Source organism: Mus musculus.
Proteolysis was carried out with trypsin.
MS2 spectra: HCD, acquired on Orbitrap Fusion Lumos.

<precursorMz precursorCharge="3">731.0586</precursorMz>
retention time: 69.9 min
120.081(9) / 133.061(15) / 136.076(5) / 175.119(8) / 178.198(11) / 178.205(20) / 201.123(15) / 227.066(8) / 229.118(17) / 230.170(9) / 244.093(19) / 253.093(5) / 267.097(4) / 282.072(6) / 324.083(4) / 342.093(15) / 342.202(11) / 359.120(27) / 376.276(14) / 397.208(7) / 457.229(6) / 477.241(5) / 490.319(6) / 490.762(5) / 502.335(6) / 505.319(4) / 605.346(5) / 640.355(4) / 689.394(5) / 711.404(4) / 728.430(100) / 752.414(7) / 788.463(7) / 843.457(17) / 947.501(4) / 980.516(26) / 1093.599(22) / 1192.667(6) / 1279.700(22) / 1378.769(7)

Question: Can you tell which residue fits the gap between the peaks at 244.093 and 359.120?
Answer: The two peaks differ by 115.027; this matches aspartate (D), residue mass 115.027.

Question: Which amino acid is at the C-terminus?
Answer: Arginine (R)

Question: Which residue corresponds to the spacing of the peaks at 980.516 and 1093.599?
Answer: Observed 113.083, residue mass 113.084, matched to leucine or isoleucine (L/I).

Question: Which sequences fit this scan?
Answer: DQDILDLVSVLHDPETLLR (confidence 99%)

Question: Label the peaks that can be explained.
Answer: 728.430 (y6) | 359.120 (b3) | 980.516 (y8) | 1093.599 (y9) | 1279.700 (y11) | 244.093 (b2) | 843.457 (y7) | 229.118 (int DI) | 342.093 (b3-NH3) | 201.123 (int DI-CO) | 342.202 (int DIL) | 175.119 (y1) | 227.066 (b2-NH3) | 1378.769 (y12) | 1192.667 (y10) | 457.229 (int DILD) | 502.335 (y4) | 253.093 (int HD) | 490.762 (y8^2) | 711.404 (y6-NH3) | 640.355 (y11^2)

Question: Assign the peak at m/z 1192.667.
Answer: The peak at m/z 1192.667 comes from y10, that is, the last 10 residues (VLHDPETLLR), charge 1+.

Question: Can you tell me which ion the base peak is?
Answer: That's y6 at m/z 728.430, in other words the last 6 residues (PETLLR), charge 1+.